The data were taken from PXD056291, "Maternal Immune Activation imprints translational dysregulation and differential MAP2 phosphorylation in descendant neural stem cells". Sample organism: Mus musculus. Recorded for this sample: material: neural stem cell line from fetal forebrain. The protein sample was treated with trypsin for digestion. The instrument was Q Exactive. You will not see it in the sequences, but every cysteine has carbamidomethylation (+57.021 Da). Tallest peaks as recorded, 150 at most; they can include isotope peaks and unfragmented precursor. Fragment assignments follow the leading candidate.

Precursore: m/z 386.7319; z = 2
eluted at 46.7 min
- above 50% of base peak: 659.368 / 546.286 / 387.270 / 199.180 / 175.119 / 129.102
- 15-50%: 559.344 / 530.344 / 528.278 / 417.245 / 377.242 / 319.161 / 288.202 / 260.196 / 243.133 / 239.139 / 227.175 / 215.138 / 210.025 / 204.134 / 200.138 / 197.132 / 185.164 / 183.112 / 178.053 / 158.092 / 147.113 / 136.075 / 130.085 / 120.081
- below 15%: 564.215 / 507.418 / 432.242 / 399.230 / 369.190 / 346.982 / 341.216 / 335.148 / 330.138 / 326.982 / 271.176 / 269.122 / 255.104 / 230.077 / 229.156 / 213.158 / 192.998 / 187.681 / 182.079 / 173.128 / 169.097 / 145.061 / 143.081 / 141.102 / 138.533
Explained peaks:
* 147.113 = y1 +K
* 204.134 = y2 +G
* 417.245 = y4 +VN
* 546.286 = y5 +E
* 659.368 = y6 +I
* 227.175 = b2 +II
* 129.102 = y1-H2O
* 130.085 = y1-NH3
* 528.278 = y5-H2O
* 199.180 = a2
Sequence: IIEVNGK
Confidence: secure
Mods: none | Precursor mass error: +0.2 ppm | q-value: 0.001 | Observed mass: 771.449 Da